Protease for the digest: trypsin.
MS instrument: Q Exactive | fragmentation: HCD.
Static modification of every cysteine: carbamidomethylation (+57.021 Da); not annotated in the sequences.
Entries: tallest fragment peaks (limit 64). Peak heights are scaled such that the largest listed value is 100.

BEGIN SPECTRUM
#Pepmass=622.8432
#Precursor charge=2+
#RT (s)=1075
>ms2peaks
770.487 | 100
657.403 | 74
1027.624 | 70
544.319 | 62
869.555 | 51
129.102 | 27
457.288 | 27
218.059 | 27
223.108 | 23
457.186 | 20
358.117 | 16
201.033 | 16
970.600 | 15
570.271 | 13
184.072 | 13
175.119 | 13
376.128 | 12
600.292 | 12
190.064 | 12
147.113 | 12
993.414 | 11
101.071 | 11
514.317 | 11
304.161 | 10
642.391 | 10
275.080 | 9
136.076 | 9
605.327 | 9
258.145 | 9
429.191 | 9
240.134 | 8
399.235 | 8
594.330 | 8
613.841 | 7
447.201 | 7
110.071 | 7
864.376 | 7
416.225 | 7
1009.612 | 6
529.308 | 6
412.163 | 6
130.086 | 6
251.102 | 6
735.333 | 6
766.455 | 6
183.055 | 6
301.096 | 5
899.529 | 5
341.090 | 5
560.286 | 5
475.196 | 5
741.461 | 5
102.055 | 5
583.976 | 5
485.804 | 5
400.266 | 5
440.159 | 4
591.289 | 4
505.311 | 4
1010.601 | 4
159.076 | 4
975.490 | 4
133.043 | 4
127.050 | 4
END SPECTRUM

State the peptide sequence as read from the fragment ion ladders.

The precursor is at m/z 622.8432, its charge is 2+, and its neutral mass is 1243.672 Da.

y series (read from the C-terminus; start 19.018, water plus a proton):
y1 147.113: +128.095 = K
y3 400.266: +253.153 = a gap, perhaps P + R
y4 457.288: +57.022 = G
y5 544.319: +87.031 = S
y6 657.403: +113.084 = L/I
y7 770.487: +113.084 = L/I
y8 869.555: +99.068 = V
y9 970.600: +101.045 = T
y10 1027.624: +57.024 = G
Spacing between the final y ion and MH+: 217.06 = a gap, perhaps C(+57.02) + G

b ions in order from the N-terminus, measured from a proton (1.007):
b2 218.059: +217.052 = a gap, perhaps C(+57.02) + G
b3 275.080: +57.021 = G
b4 376.128: +101.048 = T
b5 475.196: +99.068 = V

Together the steps give <217.052>GTVLLSG<253.153>K, with each open stretch written as its mass. Leu and Ile weigh the same, so both are written L.

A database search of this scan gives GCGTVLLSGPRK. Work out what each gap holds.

GC[Carbamidomethyl] accounts for the 217.052 gap (calc. 217.052).
PR accounts for the 253.153 gap (calc. 253.154).
The peptide's calculated mass is 1243.671 Da.

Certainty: confident
What each peak is: 129.102 is y1-18 | 130.086 is y1-17 | 133.043 is C(cam) immonium | 147.113 is y1 | 159.076 is internal GT | 190.064 is a2 | 218.059 is b2 | 240.134 is internal GTV-18 | 258.145 is internal GTV | 275.080 is b3 | 358.117 is b4-18 | 376.128 is b4 | 400.266 is y3 | 447.201 is a5 | 457.186 is b5-18 | 457.288 is y4 | 475.196 is b5 | 485.804 is y9^2 | 505.311 is y10-18^2 | 514.317 is y10^2 | 544.319 is y5 | 570.271 is b6-18 | 594.330 is y11^2 | 613.841 is precursor-18^2 | 657.403 is y6 | 770.487 is y7 | 869.555 is y8 | 970.600 is y9 | 1009.612 is y10-18 | 1010.601 is y10-17 | 1027.624 is y10